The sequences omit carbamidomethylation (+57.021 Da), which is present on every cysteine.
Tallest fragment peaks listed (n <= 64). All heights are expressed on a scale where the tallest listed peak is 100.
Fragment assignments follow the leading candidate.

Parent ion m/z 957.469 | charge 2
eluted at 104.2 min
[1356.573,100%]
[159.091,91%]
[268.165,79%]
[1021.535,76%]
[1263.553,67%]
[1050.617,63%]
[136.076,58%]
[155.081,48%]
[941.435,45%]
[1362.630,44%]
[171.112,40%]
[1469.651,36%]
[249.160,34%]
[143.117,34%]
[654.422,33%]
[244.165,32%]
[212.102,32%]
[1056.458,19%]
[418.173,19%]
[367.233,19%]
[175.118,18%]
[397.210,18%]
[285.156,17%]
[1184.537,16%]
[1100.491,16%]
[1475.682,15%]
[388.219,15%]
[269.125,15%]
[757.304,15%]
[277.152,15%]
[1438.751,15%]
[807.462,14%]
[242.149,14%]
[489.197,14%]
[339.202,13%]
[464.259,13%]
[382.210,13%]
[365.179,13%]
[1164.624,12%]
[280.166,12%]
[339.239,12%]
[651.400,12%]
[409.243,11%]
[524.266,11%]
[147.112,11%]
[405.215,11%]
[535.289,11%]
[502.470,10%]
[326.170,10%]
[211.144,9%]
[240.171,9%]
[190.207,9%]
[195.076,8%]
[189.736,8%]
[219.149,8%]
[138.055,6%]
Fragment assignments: 147.11 y1 | 409.24 y3 | 524.27 y4 | 1100.49 y9 | 1263.55 y10 | 1362.63 y11 | 1475.68 y12 | 171.11 b2 | 285.16 b3 | 382.21 b4 | 365.18 b4-NH3 | 535.29 b6-NH3 | 143.12 a2 | 268.17 PGL internal | 269.13 NPG internal | 367.23 PGLV internal | 136.08 imm. Y
Peptide: AVNPGLVYDANEFDYVK
Posterior probability: 0.99
Mods: none | Monoisotopic mass: 1912.9207 Da | Bond coverage: 10 of 16 | Stretches of unproven order: A1-V2, D9-F13, Y15-V16

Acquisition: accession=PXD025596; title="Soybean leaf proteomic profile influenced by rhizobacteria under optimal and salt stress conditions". Source species: Glycine max. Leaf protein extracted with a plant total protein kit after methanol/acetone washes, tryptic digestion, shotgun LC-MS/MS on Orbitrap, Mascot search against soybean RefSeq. Conditions of this sample: material: leaf; setting: growth chamber, vermiculite; time: 28 days after planting. Peptides were generated by digestion with trypsin. The mass spectrometer used for acquisition was Q Exactive HF.